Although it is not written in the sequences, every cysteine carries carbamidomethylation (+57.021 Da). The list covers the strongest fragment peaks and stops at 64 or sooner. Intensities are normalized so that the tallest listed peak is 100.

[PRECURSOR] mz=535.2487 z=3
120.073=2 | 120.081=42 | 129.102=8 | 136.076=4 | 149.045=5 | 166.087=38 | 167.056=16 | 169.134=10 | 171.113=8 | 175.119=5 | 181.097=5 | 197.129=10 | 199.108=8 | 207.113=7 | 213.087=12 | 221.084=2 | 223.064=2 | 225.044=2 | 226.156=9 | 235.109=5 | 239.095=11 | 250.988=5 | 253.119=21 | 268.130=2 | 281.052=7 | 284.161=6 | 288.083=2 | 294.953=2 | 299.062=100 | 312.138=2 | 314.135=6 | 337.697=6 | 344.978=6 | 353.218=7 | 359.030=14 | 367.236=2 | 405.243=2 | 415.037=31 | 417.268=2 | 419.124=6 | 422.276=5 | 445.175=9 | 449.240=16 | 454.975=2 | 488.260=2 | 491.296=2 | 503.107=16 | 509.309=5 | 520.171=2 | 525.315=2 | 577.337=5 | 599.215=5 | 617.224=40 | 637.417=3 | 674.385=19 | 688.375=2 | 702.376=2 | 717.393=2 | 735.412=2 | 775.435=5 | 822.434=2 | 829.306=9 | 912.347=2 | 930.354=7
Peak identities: {"120.081": "immonium F", "166.087": "y1", "169.134": "int(PV-CO)", "171.113": "a2", "181.097": "b2-H2O", "197.129": "int(PV)", "199.108": "b2", "213.087": "int(DP)", "226.156": "int(PK)", "235.109": "y2-H2O", "253.119": "y2", "284.161": "int(PVS)", "288.083": "int(DGD)", "312.138": "b3-H2O", "314.135": "int(PDT)", "337.697": "y6²⁺", "419.124": "int(MDGD)", "422.276": "int(PKPV)", "445.175": "b4", "449.240": "y4", "509.309": "int(PKPVS)", "577.337": "y5", "599.215": "b6-H2O", "617.224": "b6", "674.385": "y6", "775.435": "y7", "829.306": "b8", "912.347": "b9-H2O", "930.354": "b9"}
Plausible peptides:
#1 PTMDGDPDTPKPVSF | very high
Modifications: none; Calculated mass: 1602.7236 Da; Error: +0.4 ppm; Matched intensity: 53%; Bonds covered: 9 of 14; Protein: Cathelicidin antimicrobial peptide (CAMP, P49913); Taxon: Homo sapiens

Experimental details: Organism: Homo sapiens. Fragmentation was done with HCD.